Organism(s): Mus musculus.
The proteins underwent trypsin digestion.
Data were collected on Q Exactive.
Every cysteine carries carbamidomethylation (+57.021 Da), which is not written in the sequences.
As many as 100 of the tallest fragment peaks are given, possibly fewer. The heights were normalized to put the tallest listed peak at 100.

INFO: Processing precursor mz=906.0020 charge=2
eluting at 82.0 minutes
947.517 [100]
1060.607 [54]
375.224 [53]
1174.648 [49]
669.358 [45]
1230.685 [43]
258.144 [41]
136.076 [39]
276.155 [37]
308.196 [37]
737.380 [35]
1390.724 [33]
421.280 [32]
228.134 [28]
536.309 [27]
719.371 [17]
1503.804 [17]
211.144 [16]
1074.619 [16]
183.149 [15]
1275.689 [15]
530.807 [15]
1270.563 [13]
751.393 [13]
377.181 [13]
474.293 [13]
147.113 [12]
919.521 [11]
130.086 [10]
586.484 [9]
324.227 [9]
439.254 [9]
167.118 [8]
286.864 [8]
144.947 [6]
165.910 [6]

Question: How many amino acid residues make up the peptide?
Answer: Residues: 17.

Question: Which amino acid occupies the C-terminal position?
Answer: Lysine, symbol K.

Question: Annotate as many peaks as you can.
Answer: y1-NH3+ = 130.086, imm(Y) = 136.076, y1+ = 147.113, a2+ = 167.118, int. PI-CO = 183.149, int. PI = 211.144, int. IN = 228.134, y2-H2O+ = 258.144, y2+ = 276.155, b3+ = 308.196, int. PII = 324.227, y3+ = 375.224, int. NYV = 377.181, b4+ = 421.280, int. PIID = 439.254, y4+ = 474.293, b5+ = 536.309, b8-H2O+ = 719.371, b8+ = 737.380, y6+ = 751.393, a10+ = 919.521, b10+ = 947.517, b11+ = 1060.607, y9+ = 1074.619, b12+ = 1174.648, y12+ = 1275.689, y13+ = 1390.724, y14+ = 1503.804

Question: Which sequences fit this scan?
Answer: PPIIDGGSPIINYVVEK [very strong]

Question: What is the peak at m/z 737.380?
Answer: m/z 737.380 corresponds to b8+, i.e. the first 8 residues (PPIIDGGS), charge 1+.